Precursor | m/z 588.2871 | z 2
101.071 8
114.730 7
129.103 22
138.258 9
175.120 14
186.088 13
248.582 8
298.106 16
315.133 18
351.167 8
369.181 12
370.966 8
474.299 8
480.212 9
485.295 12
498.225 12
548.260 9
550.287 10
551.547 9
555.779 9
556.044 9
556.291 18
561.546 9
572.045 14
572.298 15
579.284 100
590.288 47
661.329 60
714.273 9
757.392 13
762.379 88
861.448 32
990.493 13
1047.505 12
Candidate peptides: {"QGEVTAGEQTR": "99%"}
Mods: none
Calculated mass: 1174.5578 Da
Mass error: +1.5 ppm
Share of listed intensity explained: 66%
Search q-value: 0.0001
Protein match: ATP-dependent helicase/nuclease subunit A (addA, A0A8S0XXK1)
Species: Acididesulfobacillus acetoxydans
Observed mass: 1174.560 Da
Matched peaks: 101.071 -> a1 | 175.120 -> y1 | 186.088 -> b2 | 298.106 -> b3-17 | 315.133 -> b3 | 498.225 -> b5-17 | 579.284 -> precursor-18(2+) | 590.288 -> y5 | 661.329 -> y6 | 762.379 -> y7 | 861.448 -> y8 | 990.493 -> y9 | 1047.505 -> y10

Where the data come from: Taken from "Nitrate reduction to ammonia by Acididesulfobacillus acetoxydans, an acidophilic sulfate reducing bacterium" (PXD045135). This one is from Acididesulfobacillus acetoxydans. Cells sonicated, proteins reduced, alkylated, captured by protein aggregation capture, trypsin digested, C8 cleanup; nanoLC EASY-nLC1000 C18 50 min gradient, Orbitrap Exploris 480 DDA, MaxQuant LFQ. Experimental condition: strain: DSM 29876; material: cells; medium: anoxic basal medium with glycerol and yeast extract; time: mid-exponential phase; treatment: sulfate as electron acceptor (20 mM sulfate). Digested with trypsin. Instrument: Orbitrap Exploris 480, HCD.